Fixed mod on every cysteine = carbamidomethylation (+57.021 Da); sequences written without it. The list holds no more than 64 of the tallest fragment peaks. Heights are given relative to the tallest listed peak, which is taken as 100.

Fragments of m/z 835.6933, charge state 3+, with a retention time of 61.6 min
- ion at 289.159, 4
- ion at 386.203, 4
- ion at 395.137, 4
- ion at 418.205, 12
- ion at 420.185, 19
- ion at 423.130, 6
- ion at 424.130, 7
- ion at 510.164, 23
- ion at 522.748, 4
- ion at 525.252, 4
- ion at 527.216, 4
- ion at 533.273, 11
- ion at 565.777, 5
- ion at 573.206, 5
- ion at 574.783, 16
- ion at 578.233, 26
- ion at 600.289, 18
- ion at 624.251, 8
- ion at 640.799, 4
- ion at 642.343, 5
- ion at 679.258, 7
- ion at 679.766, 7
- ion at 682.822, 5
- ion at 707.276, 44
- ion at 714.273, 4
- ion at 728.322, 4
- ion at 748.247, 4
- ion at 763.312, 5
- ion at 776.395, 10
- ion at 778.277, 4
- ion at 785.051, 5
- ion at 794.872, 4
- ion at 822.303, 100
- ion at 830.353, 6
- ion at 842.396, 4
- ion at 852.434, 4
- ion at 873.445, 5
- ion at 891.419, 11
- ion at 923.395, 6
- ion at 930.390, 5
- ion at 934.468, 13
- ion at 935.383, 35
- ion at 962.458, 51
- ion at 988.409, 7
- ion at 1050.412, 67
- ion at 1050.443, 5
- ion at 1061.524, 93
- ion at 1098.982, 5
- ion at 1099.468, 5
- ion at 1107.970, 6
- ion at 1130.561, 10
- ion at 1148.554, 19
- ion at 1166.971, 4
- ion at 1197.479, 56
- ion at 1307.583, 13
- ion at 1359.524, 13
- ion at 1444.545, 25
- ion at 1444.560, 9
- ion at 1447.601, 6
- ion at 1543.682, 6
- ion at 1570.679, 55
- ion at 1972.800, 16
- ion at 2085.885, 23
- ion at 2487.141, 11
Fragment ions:
y3	289.159
internal-SCF	395.137
y4	418.205
b4	420.185
internal-CFD	423.130
internal-SCFD	510.164
b10-NH3 2+	522.748
b5	533.273
b11-H2O 2+	565.777
b11 2+	574.783
y5	578.233
y11 2+	679.258
y6	707.276
b13 2+	728.322
y13-H2O 2+	763.312
b7	776.395
y7	822.303
b15 2+	842.396
b8	891.419
y8	935.383
b9	962.458
y9	1050.412
b10	1061.524
b11	1148.554
y10	1197.479
y12	1444.545
b14	1570.679
y17	1972.800
y18	2085.885
Top candidate: AGYQLDKDAVSCFDIDECEGGR
Match probability: 0.99
Other candidates: none
Explained intensity: 77%
Protein: Prolow-density lipoprotein receptor-related protein 1 isoform X1 (LOC106580049, A0A1S3NKZ3)
Location: 627-648

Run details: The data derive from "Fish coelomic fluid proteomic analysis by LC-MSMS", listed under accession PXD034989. Digestion was done with trypsin. Which instrument? timsTOF Pro.